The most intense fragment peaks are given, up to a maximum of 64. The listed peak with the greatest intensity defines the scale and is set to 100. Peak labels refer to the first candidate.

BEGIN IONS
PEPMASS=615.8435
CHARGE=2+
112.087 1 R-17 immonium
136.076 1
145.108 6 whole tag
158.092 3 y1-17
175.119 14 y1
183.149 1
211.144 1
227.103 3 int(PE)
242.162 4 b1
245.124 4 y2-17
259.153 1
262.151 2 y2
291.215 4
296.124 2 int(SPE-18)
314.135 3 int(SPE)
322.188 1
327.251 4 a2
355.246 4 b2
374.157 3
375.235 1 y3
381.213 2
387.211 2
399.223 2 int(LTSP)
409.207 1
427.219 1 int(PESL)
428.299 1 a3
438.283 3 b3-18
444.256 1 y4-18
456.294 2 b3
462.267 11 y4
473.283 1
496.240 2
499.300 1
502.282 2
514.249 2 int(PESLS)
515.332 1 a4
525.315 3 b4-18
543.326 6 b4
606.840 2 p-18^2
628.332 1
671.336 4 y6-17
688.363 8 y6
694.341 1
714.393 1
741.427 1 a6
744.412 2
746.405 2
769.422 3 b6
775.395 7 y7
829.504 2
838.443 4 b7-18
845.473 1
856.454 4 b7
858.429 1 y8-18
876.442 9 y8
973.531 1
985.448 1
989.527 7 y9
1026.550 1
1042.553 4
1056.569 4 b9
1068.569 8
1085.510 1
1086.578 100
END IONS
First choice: (itraq4)-PLTSPESLSR (0.99)
PTMs: an iTRAQ 4-plex tag on the N-terminus | Elemental formula: C50[13C]3H91N14[15N]O18 | Calculated mass: 1229.6738 Da | Mass error: -1.1 ppm | Explained intensity: 48% | Bonds covered: 8 of 9 | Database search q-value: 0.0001 | Protein: Large proline-rich protein BAG6 (Bag6, Q9Z1R2) | Species: Mus musculus

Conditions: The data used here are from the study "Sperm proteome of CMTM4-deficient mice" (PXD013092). The sample derives from Mus musculus. Sample conditions: material: sperm; itraq mix: Cmtm4 knockout and wild type. Protein digestion was performed with trypsin. Mass spectrometer used: Q Exactive.